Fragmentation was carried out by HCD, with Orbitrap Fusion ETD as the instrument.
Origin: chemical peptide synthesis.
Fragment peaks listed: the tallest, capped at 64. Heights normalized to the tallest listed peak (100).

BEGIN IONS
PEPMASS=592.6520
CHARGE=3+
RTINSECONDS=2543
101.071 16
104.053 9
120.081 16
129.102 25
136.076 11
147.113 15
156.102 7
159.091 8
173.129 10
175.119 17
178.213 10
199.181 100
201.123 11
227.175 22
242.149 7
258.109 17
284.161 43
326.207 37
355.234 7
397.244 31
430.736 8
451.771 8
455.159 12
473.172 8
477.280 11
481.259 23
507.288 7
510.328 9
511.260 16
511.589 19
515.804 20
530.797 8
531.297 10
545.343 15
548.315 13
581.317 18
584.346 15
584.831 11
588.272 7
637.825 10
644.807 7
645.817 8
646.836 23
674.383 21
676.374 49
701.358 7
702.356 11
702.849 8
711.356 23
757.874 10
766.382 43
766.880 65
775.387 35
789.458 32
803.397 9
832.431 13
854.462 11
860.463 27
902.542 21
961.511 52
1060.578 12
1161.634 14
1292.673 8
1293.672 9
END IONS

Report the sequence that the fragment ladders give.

For precursor m/z 592.6520 and charge 3+: neutral mass 1774.934 Da.

y ions: C-terminus first, starting mass water plus a proton (19.018):
y1 175.119: +156.101 = R
y ion 545.343: +370.224 = a gap (residues unknown)
y ion 674.383: +129.040 = E
y ion 860.463: +186.080 = W
y ion 961.511: +101.048 = T
y ion 1060.578: +99.067 = V
y ion 1161.634: +101.056 = T
y ion 1292.673: +131.039 = M
Going from the last y ion to the whole peptide (MH+): 483.27 = a gap (residues unknown)

b series, read from the N-terminus, beginning at a proton (1.007):
b2 227.175: +226.168 = perhaps L/I + L/I
b3 355.234: +128.059 = Q

b 355.234 plus y 1292.673 differs from the neutral mass plus two protons by 129.04 = E

Putting the steps together: {226.168}QEMTVTWE{370.224}R. This is not a full sequence.

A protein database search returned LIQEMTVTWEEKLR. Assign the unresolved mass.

LI weighs 226.168, for the gap of 226.168.
EKL weighs 370.222, for the gap of 370.224.
Whole peptide: calculated 1774.929 Da, measured 1774.934.

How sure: 0.99
Peaks accounted for:
199.181	a2
766.880	y12-NH3^2
961.511	y7
766.382	y12-H2O^2
775.387	y12^2
860.463	y6
481.259	y7^2
711.356	y11^2
646.836	y10^2
227.175	b2
674.383	y5
581.317	y9^2
175.119	y1
258.109	int(QE)
101.071	Q immonium
545.343	y4
1161.634	y9
1060.578	y8
201.123	int(TV)
702.356	y11-H2O^2
637.825	y10-H2O^2
173.129	int(TV-CO)
1293.672	y10 isotope
104.053	M immonium
1292.673	y10
430.736	y6^2
702.849	y11-NH3^2
530.797	y8^2
159.091	W immonium
355.234	b3
242.149	int(IQ)